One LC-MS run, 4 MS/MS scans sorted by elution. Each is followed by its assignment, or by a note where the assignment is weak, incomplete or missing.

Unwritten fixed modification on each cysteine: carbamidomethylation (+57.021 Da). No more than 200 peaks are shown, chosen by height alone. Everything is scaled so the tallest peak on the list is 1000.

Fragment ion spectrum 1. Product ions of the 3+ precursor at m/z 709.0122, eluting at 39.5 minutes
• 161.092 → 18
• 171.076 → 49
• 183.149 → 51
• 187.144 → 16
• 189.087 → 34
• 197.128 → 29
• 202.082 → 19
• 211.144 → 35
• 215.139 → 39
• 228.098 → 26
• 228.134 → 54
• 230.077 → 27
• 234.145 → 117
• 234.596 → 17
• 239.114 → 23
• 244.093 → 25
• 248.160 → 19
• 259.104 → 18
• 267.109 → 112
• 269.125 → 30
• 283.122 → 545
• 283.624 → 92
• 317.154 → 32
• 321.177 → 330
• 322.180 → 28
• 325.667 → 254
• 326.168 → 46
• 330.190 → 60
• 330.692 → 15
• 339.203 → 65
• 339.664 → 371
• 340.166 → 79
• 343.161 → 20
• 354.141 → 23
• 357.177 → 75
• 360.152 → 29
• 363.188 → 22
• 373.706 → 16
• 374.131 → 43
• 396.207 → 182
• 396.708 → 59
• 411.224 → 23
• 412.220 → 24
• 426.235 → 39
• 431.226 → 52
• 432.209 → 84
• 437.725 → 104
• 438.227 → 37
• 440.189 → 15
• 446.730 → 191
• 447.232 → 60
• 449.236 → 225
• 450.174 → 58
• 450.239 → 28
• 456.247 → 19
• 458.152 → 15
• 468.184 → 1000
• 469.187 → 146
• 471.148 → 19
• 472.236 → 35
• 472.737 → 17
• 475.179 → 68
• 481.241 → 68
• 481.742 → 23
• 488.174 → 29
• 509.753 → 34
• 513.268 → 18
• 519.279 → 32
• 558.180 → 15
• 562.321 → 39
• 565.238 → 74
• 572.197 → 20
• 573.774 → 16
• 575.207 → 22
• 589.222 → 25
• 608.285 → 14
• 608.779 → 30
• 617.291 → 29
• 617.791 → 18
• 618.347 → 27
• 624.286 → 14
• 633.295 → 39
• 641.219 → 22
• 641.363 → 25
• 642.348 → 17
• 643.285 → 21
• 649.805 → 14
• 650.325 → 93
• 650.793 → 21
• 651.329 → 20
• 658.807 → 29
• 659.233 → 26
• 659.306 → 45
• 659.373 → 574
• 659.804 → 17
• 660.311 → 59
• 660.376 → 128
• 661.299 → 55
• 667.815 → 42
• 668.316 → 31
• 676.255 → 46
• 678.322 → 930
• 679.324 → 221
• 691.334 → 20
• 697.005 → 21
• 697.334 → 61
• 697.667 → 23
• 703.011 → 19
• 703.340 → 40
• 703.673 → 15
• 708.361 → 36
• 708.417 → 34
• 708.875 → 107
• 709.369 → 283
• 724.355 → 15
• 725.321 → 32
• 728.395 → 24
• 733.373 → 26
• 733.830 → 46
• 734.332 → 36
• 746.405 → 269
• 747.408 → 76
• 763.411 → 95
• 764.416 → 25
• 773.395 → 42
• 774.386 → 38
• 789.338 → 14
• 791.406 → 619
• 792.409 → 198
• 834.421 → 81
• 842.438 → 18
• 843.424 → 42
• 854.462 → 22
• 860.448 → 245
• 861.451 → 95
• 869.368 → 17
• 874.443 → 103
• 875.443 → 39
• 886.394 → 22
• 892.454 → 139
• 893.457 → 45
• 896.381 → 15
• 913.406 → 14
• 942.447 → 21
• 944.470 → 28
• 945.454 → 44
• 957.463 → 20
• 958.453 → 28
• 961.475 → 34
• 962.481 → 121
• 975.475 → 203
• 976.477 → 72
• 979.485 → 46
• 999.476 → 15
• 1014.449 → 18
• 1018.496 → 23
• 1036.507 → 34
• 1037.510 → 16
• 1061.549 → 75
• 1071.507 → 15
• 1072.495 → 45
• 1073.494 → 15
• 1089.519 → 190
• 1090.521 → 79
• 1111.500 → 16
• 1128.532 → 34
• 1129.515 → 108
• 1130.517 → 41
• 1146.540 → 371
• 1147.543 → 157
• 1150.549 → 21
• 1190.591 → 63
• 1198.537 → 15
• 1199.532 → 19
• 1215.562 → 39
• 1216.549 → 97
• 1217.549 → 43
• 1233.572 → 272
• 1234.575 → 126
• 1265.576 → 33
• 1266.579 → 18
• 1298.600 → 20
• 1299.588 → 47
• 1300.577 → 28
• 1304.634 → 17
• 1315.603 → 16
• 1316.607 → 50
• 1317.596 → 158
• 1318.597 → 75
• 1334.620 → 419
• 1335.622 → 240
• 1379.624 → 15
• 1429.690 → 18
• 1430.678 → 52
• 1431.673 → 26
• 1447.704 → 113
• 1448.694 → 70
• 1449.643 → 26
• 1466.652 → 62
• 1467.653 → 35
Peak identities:
m/z 234.15: y2 +SK
m/z 321.18: y3 +S
m/z 161.09: y3^2
m/z 449.24: y4 +Q
m/z 562.32: y5 +I
m/z 659.37: y6 +P
m/z 330.19: y6^2
m/z 746.41: y7 +S
m/z 373.71: y7^2
m/z 860.45: y8 +N
m/z 975.48: y9 +D
m/z 1089.52: y10 +N
m/z 1146.54: y11 +G
m/z 573.77: y11^2
m/z 1233.57: y12 +S
m/z 617.29: y12^2
m/z 1334.62: y13 +T
m/z 667.82: y13^2
m/z 1447.70: y14 +I
m/z 724.36: y14^2
m/z 267.11: b2 +HE
m/z 354.14: b3 +S
m/z 468.18: b4 +N
m/z 234.60: b4^2
m/z 565.24: b5 +P
m/z 283.12: b5^2
m/z 678.32: b6 +L
m/z 339.66: b6^2
m/z 791.41: b7 +I
m/z 396.21: b7^2
m/z 892.45: b8 +T
m/z 446.73: b8^2
m/z 979.49: b9 +S
m/z 1036.51: b10 +G
m/z 1150.55: b11 +N
m/z 1265.58: b12 +D
m/z 633.30: b12^2
m/z 1379.62: b13 +N
m/z 1466.65: b14 +S
m/z 733.83: b14^2
m/z 431.23: y4-H2O
m/z 432.21: y4-NH3
m/z 641.36: y6-H2O
m/z 642.35: y6-NH3
m/z 728.40: y7-H2O
m/z 842.44: y8-H2O
m/z 843.42: y8-NH3
m/z 957.46: y9-H2O
m/z 958.45: y9-NH3
m/z 1071.51: y10-H2O
m/z 1072.50: y10-NH3
m/z 1128.53: y11-H2O
m/z 1129.52: y11-NH3
m/z 1215.56: y12-H2O
m/z 1216.55: y12-NH3
m/z 608.29: y12-H2O^2
m/z 608.78: y12-NH3^2
m/z 1316.61: y13-H2O
m/z 1317.60: y13-NH3
m/z 658.81: y13-H2O^2
m/z 659.31: y13-NH3^2
m/z 1429.69: y14-H2O
m/z 1430.68: y14-NH3
m/z 450.17: b4-H2O
m/z 660.31: b6-H2O
m/z 661.30: b6-NH3
m/z 773.40: b7-H2O
m/z 774.39: b7-NH3
m/z 874.44: b8-H2O
m/z 437.73: b8-H2O^2
m/z 961.48: b9-H2O
m/z 481.24: b9-H2O^2
m/z 1018.50: b10-H2O
m/z 509.75: b10-H2O^2
m/z 624.29: b12-H2O^2
m/z 725.32: b14-NH3^2
m/z 239.11: a2
m/z 440.19: a4
m/z 650.33: a6
m/z 763.41: a7
m/z 703.01: prec-H2O^3
m/z 703.34: prec-NH3^3
m/z 171.08: TS-H2O internal
m/z 183.15: PL-CO internal
m/z 187.14: IT-CO internal
m/z 189.09: TS internal
m/z 197.13: IT-H2O internal
m/z 202.08: SN internal
m/z 211.14: PL internal
m/z 215.14: IT internal
m/z 230.08: ND internal
m/z 259.10: SGN internal
m/z 339.20: PIQ internal
m/z 360.15: TSGN internal
m/z 374.13: SGND internal
m/z 412.22: SNPL internal
m/z 426.24: SPIQ internal
m/z 513.27: PIQSS internal
m/z 283.62: b5^2 iso1
m/z 322.18: y3 iso1
m/z 330.69: y6^2 iso1
m/z 340.17: b6^2 iso1
m/z 396.71: b7^2 iso1
m/z 438.23: b8-H2O^2 iso1
m/z 447.23: b8^2 iso1
m/z 450.24: y4 iso1
m/z 469.19: b4 iso1
m/z 481.74: b9-H2O^2 iso1
m/z 617.79: y12^2 iso1
m/z 651.33: a6 iso1
m/z 659.80: y13-NH3^2 iso1
m/z 660.38: y6 iso1
m/z 668.32: y13^2 iso1
m/z 679.32: b6 iso1
m/z 703.67: prec-NH3^3 iso1
m/z 734.33: b14^2 iso1
m/z 747.41: y7 iso1
m/z 764.42: a7 iso1
m/z 792.41: b7 iso1
m/z 861.45: y8 iso1
m/z 875.44: b8-H2O iso1
m/z 893.46: b8 iso1
m/z 976.48: y9 iso1
m/z 1037.51: b10 iso1
m/z 1073.49: y10-NH3 iso1
m/z 1090.52: y10 iso1
m/z 1130.52: y11-NH3 iso1
m/z 1147.54: y11 iso1
m/z 1217.55: y12-NH3 iso1
m/z 1234.58: y12 iso1
m/z 1266.58: b12 iso1
m/z 1318.60: y13-NH3 iso1
m/z 1335.62: y13 iso1
m/z 1431.67: y14-NH3 iso1
m/z 1467.65: b14 iso1
Top hit: HESNPLITSGNDNSPIQSSK (confident, 99%)
Mods: none | Molecular formula: C87H141N27O35 | Backbone bonds with an ion: 17 of 19 | Measured neutral mass: 2124.015 Da

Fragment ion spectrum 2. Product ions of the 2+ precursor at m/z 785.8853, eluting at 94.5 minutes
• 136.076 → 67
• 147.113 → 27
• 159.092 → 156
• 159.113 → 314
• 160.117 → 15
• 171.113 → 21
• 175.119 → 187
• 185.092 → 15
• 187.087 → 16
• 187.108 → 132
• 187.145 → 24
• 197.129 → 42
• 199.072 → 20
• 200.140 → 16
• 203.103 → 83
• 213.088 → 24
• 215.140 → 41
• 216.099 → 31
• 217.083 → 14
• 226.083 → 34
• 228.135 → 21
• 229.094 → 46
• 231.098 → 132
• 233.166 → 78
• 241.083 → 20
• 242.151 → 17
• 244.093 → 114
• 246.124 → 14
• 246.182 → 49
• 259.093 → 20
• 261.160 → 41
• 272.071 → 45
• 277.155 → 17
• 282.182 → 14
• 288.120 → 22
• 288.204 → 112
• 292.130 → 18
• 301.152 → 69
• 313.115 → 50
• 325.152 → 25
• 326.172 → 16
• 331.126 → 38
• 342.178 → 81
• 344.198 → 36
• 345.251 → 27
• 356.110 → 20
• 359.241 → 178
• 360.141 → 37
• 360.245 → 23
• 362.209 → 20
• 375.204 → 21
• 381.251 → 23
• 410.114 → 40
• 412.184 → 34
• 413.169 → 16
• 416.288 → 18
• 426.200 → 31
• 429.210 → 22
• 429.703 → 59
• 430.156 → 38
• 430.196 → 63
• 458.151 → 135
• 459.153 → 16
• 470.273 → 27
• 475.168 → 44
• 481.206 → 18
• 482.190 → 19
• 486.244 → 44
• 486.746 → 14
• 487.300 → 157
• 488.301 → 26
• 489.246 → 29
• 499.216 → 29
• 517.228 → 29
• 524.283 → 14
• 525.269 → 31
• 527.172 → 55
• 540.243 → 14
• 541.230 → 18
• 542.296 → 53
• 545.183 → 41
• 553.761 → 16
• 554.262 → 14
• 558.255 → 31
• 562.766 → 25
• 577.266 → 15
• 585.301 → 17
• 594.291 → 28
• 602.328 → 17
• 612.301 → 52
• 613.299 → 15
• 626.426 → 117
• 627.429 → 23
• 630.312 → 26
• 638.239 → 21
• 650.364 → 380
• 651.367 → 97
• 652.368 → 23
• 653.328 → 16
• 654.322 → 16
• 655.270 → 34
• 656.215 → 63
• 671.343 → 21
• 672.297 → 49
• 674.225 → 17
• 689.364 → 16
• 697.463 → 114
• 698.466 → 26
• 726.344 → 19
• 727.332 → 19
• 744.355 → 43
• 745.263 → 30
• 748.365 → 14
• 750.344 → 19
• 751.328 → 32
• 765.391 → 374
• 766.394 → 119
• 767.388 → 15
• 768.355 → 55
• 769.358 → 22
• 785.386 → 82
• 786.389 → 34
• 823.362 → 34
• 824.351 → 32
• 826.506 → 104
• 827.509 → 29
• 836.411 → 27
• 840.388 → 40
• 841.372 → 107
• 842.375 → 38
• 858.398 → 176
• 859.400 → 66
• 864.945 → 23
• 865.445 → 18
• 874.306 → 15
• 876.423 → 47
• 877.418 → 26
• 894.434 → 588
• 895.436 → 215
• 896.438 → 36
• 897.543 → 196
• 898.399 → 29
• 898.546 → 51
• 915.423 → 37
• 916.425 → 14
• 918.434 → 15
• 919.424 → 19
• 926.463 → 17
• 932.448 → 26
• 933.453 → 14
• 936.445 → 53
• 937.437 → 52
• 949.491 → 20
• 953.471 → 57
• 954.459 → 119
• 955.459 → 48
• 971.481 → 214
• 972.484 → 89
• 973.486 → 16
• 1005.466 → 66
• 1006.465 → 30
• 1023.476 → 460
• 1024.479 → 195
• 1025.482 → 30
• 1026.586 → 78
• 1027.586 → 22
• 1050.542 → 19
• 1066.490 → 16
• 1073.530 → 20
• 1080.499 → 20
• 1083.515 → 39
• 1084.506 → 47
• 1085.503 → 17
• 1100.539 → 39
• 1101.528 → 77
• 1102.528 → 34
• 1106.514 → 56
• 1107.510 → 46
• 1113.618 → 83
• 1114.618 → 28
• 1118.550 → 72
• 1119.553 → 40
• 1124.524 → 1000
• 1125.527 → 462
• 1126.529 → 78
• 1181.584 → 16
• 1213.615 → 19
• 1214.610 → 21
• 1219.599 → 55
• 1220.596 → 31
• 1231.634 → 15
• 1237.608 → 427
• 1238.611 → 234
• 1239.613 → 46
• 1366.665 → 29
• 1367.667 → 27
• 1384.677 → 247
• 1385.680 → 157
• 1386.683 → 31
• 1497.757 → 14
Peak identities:
m/z 147.11: y1 +K
m/z 246.18: y2 +V
m/z 345.25: y3 +V
m/z 416.29: y4 +A
m/z 626.43: y6 +PL
m/z 697.46: y7 +A
m/z 826.51: y8 +E
m/z 897.54: y9 +A
m/z 1026.59: y10 +E
m/z 1113.62: y11 +S
m/z 272.07: b2 +CQ[-17.0265]
m/z 458.15: b3 +W
m/z 545.18: b4 +S
m/z 674.23: b5 +E
m/z 745.26: b6 +A
m/z 874.31: b7 +E
m/z 527.17: b4-H2O
m/z 656.22: b5-H2O
m/z 430.16: a3
m/z 159.09: imm. W
m/z 459.15: b3 iso1
m/z 627.43: y6 iso1
m/z 698.47: y7 iso1
m/z 827.51: y8 iso1
m/z 898.55: y9 iso1
m/z 1027.59: y10 iso1
m/z 1114.62: y11 iso1
Top hit: CQ[-17.0265]WSEAEAPLAVVK (possible, 40%)
Measured neutral mass: 1569.756 Da

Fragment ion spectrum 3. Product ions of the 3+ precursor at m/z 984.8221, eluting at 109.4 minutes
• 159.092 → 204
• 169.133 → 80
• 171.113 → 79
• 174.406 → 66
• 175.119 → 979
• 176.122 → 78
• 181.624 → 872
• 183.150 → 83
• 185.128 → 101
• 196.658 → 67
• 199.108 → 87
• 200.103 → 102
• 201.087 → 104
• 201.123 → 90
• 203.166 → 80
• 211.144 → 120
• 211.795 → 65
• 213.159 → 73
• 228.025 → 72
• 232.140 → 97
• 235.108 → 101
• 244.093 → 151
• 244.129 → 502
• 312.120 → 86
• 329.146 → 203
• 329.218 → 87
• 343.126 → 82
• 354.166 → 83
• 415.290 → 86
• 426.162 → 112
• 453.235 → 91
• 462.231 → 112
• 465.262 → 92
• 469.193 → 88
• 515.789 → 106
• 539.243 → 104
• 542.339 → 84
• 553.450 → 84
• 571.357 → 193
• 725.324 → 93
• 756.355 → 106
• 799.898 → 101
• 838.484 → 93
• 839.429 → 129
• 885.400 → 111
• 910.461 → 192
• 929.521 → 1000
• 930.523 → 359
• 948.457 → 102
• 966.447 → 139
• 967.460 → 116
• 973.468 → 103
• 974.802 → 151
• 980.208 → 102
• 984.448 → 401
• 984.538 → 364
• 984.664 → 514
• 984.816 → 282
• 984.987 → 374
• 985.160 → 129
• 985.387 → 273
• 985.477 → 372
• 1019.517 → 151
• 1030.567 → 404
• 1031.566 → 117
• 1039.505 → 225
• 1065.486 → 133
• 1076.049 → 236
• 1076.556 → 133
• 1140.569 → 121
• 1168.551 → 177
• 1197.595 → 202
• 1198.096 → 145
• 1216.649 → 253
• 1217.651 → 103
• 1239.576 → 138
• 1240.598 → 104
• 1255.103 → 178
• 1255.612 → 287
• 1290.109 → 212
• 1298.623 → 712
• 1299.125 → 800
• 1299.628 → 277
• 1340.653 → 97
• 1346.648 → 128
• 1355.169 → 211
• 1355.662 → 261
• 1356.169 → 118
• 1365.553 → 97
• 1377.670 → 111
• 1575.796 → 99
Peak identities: none
Top hit: no confident match
Measured neutral mass: 2951.444 Da

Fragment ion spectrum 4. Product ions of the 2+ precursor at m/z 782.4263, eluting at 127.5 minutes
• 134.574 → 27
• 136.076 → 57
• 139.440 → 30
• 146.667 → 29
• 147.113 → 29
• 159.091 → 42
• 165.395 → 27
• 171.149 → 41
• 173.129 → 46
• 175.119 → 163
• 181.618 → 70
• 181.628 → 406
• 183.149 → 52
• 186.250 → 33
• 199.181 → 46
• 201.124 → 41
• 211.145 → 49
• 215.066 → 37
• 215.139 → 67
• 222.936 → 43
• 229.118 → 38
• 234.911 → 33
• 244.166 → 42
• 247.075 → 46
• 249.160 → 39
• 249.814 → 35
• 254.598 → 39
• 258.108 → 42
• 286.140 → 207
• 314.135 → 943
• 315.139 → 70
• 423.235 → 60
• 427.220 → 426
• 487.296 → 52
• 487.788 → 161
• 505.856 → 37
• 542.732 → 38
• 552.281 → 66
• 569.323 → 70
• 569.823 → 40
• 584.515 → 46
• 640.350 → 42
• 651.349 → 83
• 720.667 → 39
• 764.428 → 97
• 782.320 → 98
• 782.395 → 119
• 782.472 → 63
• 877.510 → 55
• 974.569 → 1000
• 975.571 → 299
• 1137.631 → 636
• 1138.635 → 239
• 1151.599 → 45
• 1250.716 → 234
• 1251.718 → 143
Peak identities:
m/z 175.12: y1 +R
m/z 423.24: y3 +FT
m/z 552.28: y4 +E
m/z 651.35: y5 +V
m/z 764.43: y6 +L
m/z 877.51: y7 +I
m/z 974.57: y8 +P
m/z 487.79: y8^2
m/z 1137.63: y9 +Y
m/z 569.32: y9^2
m/z 1250.72: y10 +I
m/z 215.07: b2 +[+27.9949]-DA
m/z 314.14: b3 +V
m/z 427.22: b4 +I
m/z 286.14: a3
m/z 183.15: PI-CO internal
m/z 201.12: VE-CO internal
m/z 211.15: PI internal
m/z 229.12: VE internal
m/z 487.30: IYPI internal
m/z 136.08: imm. Y
m/z 315.14: b3 iso1
m/z 569.82: y9^2 iso1
m/z 975.57: y8 iso1
m/z 1138.64: y9 iso1
m/z 1251.72: y10 iso1
Top hit: [+27.9949]-DAVIYPILVEFTR (probable, 85%)
Mods: formylation on the N-terminus | Molecular formula: C74H114N16O21 | Backbone bonds with an ion: 10 of 12 | Measured neutral mass: 1562.838 Da

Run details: Origin (species): Cricetulus griseus. Recorded for this sample: strain: CHO-K1GS (non-antibody producing); material: cell pellet; medium: CD FortiCHO with 4 mM L-glutamine; treatment: cycloheximide before harvest; dose: 100 µg/ml for 5 min; time: 96 h (exponential phase). The digesting enzyme was trypsin. Recorded with HCD fragmentation (instrument: Orbitrap Eclipse).